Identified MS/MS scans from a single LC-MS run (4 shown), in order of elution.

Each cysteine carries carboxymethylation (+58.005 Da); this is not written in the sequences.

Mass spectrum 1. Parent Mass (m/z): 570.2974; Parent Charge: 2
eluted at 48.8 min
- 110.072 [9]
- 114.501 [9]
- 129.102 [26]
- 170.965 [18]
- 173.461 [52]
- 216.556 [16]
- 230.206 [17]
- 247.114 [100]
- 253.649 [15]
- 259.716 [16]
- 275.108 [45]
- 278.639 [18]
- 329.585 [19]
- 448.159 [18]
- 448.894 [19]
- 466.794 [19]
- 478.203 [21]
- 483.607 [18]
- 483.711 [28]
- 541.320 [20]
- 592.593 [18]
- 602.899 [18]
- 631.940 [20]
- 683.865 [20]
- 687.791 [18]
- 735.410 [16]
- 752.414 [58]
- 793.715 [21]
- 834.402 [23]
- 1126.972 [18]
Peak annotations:
- a2, 247.11
- y6, 752.41
- b2, 275.11
- y1-H2O, 129.10
- internal PNHE, 478.20
- y4, 541.32
- immonium H, 110.07
ID: CIIPNHEKK (probable)

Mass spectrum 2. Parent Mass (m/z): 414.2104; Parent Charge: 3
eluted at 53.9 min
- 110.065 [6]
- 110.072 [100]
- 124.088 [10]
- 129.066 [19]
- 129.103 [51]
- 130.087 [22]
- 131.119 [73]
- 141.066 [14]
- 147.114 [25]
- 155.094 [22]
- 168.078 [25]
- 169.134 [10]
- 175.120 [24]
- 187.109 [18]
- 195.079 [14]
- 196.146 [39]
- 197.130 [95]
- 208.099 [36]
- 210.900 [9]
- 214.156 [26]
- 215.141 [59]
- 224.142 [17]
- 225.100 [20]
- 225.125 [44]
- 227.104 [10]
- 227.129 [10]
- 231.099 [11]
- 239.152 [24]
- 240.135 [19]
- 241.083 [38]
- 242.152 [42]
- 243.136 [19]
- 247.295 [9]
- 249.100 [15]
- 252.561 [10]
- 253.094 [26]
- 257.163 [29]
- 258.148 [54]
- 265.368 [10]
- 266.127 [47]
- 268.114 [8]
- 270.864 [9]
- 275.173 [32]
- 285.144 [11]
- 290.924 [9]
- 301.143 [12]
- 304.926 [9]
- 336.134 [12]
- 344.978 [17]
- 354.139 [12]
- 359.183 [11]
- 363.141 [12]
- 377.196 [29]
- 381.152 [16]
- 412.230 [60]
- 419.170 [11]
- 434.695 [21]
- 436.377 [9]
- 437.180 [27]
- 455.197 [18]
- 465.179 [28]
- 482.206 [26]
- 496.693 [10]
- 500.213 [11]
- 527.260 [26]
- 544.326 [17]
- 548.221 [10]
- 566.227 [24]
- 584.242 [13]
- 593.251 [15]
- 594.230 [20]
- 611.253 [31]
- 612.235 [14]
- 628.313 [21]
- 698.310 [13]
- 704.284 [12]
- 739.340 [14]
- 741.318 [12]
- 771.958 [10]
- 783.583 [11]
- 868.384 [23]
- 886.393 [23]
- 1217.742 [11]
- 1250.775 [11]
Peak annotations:
- immonium H, 110.07
- y3, 412.23
- y2-NH3, 258.15
- y1-H2O, 129.10
- b2-NH3, 225.13
- b2, 242.15
- y2, 275.17
- y2-H2O, 257.16
- a2, 214.16
- y4, 527.26
- y1, 147.11
- y7, 886.39
- y7-H2O, 868.38
- y1-NH3, 130.09
- y5, 628.31
- y7-H2O++, 434.70
- b2-H2O, 224.14
- internal DHQ, 381.15
- y6-H2O, 739.34
ID: LQLEETDHQK (secure)

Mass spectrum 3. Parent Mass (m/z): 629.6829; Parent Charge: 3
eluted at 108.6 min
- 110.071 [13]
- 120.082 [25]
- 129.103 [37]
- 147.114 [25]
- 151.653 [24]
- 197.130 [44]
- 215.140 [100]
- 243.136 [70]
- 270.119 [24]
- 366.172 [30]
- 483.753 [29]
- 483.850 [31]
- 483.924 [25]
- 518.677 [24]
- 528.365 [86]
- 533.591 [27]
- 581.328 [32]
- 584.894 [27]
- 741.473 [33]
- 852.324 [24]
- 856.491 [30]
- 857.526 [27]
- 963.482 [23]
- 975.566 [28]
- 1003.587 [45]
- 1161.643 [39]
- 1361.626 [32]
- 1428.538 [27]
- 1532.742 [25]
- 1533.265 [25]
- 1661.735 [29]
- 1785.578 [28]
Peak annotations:
- a2, 215.14
- y4, 528.37
- b2, 243.14
- y8, 1003.59
- internal VP, 197.13
- y10, 1161.64
- y1-H2O, 129.10
- y6, 741.47
- y10++, 581.33
- y7, 856.49
- y1, 147.11
- immonium F, 120.08
ID: ELLEQISAFDNVPRKK (probable)

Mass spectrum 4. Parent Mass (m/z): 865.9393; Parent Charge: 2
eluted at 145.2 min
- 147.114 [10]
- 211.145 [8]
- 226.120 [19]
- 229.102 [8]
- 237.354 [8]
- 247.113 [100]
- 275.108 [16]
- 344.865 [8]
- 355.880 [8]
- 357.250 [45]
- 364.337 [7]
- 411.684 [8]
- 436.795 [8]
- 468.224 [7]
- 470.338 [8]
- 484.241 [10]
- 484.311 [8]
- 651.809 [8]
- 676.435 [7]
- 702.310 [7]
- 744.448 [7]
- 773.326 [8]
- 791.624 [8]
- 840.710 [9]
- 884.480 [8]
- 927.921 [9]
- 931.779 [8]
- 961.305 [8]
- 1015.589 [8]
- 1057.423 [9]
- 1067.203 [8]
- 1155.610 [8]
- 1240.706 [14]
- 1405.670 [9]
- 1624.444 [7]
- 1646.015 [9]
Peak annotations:
- a2, 247.11
- y3, 357.25
- internal PQ, 226.12
- b2, 275.11
- y11, 1240.71
- y1, 147.11
- y4, 470.34
- internal LP, 211.15
- y9, 1015.59
ID: CITDPQTGLCLLPLK (probable)

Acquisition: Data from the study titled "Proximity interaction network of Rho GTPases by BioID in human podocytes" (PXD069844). Source species: Homo sapiens. The sample: material: immortalized podocytes, streptavidin pulldown; treatment: BioID bait Cdc42; genotype: nucleotide-free mutant. The protease used was trypsin. Tandem mass spectra were obtained on Orbitrap Fusion.